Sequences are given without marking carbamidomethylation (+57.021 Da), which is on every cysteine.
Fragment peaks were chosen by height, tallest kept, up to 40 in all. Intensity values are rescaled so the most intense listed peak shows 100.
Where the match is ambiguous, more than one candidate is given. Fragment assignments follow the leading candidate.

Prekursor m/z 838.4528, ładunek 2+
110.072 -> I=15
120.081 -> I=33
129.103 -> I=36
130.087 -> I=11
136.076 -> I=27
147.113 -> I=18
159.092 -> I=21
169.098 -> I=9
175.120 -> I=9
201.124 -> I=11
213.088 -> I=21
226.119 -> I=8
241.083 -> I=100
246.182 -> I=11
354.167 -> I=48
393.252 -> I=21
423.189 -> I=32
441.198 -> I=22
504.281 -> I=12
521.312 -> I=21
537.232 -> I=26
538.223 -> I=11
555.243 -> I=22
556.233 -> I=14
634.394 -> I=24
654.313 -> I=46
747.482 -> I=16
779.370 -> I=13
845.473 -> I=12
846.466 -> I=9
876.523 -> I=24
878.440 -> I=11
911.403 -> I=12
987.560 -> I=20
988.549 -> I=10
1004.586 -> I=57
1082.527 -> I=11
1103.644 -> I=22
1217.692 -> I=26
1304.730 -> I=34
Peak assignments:
120.081 F immonium
129.103 y1-H2O
130.087 y1-NH3
147.113 y1
201.124 int. LS
241.083 b2-H2O
246.182 y2
354.167 b3-H2O
393.252 y3
441.198 b4-H2O
504.281 y4-NH3
521.312 y4
555.243 b5-H2O
556.233 b5-NH3
634.394 y5
654.313 b6-H2O
747.482 y6
876.523 y7
911.403 b8-H2O
987.560 y8-NH3
1004.586 y8
1103.644 y9
1217.692 y10
1304.730 y11
Suggested sequence: (ac)-TDLSNVQELLQFVK
Posterior probability: 99%
Runners-up: nothing close
Modifications: acetylation on the N-terminus; Molecular formula: C75H122N18O25; Matched intensity: 73%; Protein match: Protein O-glucosyltransferase 1 (POGLUT1, Q8NBL1); Organism: Homo sapiens; Order not shown by the fragments: T1-L3

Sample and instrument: The sample analysed here came from Homo sapiens. Protein cleavage by trypsin. The peptide ions were fragmented by HCD.